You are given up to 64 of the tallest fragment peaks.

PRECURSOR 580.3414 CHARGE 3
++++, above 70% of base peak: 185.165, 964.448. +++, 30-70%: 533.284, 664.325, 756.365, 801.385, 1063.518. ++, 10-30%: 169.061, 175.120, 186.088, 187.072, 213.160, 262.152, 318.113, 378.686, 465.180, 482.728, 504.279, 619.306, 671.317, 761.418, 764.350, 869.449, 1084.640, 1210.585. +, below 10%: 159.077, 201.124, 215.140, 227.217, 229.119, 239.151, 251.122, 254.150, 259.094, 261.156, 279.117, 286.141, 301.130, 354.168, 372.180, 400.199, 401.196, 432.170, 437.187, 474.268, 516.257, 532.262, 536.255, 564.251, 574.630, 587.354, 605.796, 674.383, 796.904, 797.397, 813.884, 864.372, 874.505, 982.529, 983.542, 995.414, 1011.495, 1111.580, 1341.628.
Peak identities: 169.061 -> b2-NH3, 186.088 -> b2, 261.156 -> y2, 474.268 -> y4, 587.354 -> y5, 674.383 -> y6, 761.418 -> y7, 874.505 -> y8, 1084.640 -> y10
Putative IDs:
1. ANIDLKPLLSSLNVNK [very likely, 90%]
Precursor error: +2.0 ppm
Bond coverage: 8 of 15
Source protein: Eukaryotic translation initiation factor 4E transporter isoform X1 (eif4enif1, A0AC58JRD3)
Residues: 389-404
Organism: Danio rerio
Looks chimeric with: KQELEEILHDLESR [z=3] - 175.120 -> y1, 262.152 -> y2, 504.279 -> y4, 619.306 -> y5, 756.365 -> y6, 869.449 -> y7, 982.529 -> y8, 983.542 -> b8, 1111.580 -> y9

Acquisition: Organism(s): Danio rerio. The digestion used trypsin. These are HCD spectra.